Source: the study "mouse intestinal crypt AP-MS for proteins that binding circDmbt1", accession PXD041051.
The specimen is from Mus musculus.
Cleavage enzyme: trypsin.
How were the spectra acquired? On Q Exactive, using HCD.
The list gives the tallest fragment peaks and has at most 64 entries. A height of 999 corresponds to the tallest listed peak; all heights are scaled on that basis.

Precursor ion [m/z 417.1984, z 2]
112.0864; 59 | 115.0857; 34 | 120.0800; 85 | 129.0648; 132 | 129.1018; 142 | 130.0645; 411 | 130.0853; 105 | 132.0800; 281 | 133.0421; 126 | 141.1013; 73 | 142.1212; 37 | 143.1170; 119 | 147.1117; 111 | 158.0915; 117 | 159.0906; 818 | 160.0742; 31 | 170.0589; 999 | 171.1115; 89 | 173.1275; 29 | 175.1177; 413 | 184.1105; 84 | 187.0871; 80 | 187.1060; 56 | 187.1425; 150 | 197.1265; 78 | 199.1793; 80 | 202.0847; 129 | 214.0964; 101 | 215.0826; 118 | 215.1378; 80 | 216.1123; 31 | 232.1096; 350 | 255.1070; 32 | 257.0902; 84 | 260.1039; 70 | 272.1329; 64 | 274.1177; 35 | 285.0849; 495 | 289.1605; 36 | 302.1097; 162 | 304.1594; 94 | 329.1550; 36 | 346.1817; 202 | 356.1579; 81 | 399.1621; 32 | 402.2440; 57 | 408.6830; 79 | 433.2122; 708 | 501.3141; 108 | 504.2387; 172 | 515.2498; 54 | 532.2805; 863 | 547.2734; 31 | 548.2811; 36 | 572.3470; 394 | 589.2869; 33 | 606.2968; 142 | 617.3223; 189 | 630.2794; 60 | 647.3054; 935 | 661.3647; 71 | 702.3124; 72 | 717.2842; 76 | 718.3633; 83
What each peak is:
- y1, 175.1177
- y2, 289.1605
- y3, 346.1817
- y4, 433.2122
- y5, 532.2805
- y6, 647.3054
- b2, 302.1097
- y1-NH3, 158.0915
- y2-NH3, 272.1329
- y3-NH3, 329.1550
- y5-NH3, 515.2498
- y6-NH3, 630.2794
- a2, 274.1177
- precursor-NH3 2+, 408.6830
- internal VS, 187.1060
- imm R-NH3, 112.0864
- imm W, 159.0906
Suggested sequence: WDVSGNR, 99%
Modifications: none
Formula: C35H52N12O12
Monoisotopic mass: 832.3828 Da
Explained intensity: 42%
Protein: Bifunctional glutamate/proline--tRNA ligase (Eprs1, Q8CGC7)
Species: Mus musculus
Residues the ladder does not order: none